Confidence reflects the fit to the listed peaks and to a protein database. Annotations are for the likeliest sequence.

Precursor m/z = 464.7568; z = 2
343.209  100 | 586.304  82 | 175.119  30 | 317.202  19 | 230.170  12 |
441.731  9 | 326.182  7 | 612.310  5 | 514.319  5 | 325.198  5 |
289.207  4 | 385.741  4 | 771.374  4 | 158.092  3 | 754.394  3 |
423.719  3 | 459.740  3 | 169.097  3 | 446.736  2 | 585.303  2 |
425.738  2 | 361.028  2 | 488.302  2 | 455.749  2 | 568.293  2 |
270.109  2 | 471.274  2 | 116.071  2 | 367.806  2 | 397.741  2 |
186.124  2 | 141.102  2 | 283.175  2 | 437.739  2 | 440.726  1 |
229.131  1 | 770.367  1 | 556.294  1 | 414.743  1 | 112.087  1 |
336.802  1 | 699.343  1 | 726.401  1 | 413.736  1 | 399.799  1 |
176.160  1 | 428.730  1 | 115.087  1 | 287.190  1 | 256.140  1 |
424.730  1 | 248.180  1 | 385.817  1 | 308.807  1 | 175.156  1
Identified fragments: y1 at 175.119 | y3 at 343.209 | y6 at 612.310 | b1 at 317.202 | b3 at 471.274 | b4 at 586.304 | b6 at 754.394 | y1-17 at 158.092 | y2-17 at 229.131 | y3-18 at 325.198 | y3-17 at 326.182 | b4-18 at 568.293 | a1 at 289.207 | a6 at 726.401 | prec-18(2+) at 455.749 | int. PA-28 at 141.102 | int. PA at 169.097 | int. PGD at 270.109 | Imm-R-17 at 112.087 | tag ion at 230.170
Putative peptide: [+229.1629]-SPGDPAR (probable, 90%)
Calculated monoisotopic mass: 927.4977 Da
Precursor error: +1.5 ppm
Bonds covered: 4 of 6
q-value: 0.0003
From protein: Tubulin polymerization-promoting protein (Tppp, Q7TQD2)

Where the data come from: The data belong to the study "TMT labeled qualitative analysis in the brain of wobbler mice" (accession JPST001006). Biological source: Mus musculus. The sample: material: brain; tmt mix: wobbler and wild type; fraction: 12. Peptides were produced with trypsin as the protease. Instrument used: Q Exactive.